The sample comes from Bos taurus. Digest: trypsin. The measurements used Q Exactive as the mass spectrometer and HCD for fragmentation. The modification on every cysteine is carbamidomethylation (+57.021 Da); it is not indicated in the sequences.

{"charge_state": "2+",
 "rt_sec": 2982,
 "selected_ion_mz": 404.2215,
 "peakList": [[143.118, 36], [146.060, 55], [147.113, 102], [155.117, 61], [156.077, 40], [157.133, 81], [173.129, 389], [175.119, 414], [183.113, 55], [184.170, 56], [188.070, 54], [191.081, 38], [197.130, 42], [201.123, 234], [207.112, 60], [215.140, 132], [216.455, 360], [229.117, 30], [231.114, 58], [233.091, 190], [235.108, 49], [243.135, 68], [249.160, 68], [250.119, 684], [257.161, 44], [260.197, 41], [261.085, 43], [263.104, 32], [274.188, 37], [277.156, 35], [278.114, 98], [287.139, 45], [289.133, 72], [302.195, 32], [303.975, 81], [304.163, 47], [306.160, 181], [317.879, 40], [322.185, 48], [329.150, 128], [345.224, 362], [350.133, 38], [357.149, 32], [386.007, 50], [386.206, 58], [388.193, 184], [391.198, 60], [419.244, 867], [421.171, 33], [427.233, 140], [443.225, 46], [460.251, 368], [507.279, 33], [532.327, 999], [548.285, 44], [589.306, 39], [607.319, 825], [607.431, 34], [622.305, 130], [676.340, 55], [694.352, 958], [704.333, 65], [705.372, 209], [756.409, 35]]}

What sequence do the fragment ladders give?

The precursor at m/z 404.2215, charge 2+, has a neutral mass of 806.428 Da.

The y ions, taken from the C-terminus, build up from water plus a proton (19.018):
y1 175.119: +156.101 = R
y2 274.188: +99.069 = V
y3 345.224: +71.036 = A
y4 460.251: +115.027 = D
y5 607.319: +147.068 = F
y6 694.352: +87.033 = S
Intact peptide (MH+) less the final y ion: 113.08 = L/I

Calculated mass 806.429 Da; matched peptide LSFDAVR. The masses do not tell L from I, so that choice is not read from the ladders.

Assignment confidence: firm, 99%
Peak identities: 175.119 is y1; 274.188 is y2; 345.224 is y3; 460.251 is y4; 607.319 is y5; 304.163 is y5++; 694.352 is y6; 201.123 is b2; 257.161 is y2-NH3; 443.225 is y4-NH3; 589.306 is y5-H2O; 676.340 is y6-H2O; 183.113 is b2-H2O; 173.129 is a2; 350.133 is internal-SFD; 421.171 is internal-SFDA